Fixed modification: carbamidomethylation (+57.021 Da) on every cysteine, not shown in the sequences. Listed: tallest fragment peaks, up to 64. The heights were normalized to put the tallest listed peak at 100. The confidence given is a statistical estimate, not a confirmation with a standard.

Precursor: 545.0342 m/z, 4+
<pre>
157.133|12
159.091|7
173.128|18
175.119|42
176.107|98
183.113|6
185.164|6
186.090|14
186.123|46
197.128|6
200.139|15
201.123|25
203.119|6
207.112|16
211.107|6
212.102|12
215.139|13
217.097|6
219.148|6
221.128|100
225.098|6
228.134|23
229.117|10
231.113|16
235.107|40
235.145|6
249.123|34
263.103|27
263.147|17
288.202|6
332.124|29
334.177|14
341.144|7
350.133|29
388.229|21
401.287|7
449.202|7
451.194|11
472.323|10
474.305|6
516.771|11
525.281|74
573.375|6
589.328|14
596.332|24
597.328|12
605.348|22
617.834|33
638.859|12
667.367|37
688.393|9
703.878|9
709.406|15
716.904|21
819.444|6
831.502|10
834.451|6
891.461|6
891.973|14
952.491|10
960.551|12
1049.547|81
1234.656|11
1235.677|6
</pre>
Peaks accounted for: y1 (175.119), y4 (388.229), y5 (525.281), y5(2+) (263.147), y7 (709.406), y9 (952.491), y10 (1049.547), y11(2+) (589.328), y12 (1234.656), y12(2+) (617.834), y13(2+) (667.367), y14(2+) (716.904), y17(2+) (891.461), b2 (249.123), b2-H2O (231.113), a2 (221.128), internal-GK (186.123), internal-SF-CO (207.112), internal-PN (212.102), internal-SF-H2O (217.097), internal-SF (235.107), internal-FD (263.103), internal-FDS-H2O (332.124), internal-SFV (334.177), internal-PNE (341.144), internal-FDS (350.133), internal-DSFV (449.202)
Peptide: FTFDSFVVGKPNELAHAAAR
Confidence: secure
Formula: C100H149N27O28
Precursor mass error: +0.5 ppm
Share of listed intensity explained: 61%
Bond coverage: 12 of 19
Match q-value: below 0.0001
Taxon: Ruegeria pomeroyi
Observed mass: 2176.108 Da

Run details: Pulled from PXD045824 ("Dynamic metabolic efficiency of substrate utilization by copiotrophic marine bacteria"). The study covers Alteromonas macleodii and Ruegeria pomeroyi DSS-3. Experimental condition: strain: DSS-3; material: cells; medium: acetate. Digestion: trypsin. Data acquired on Orbitrap Fusion.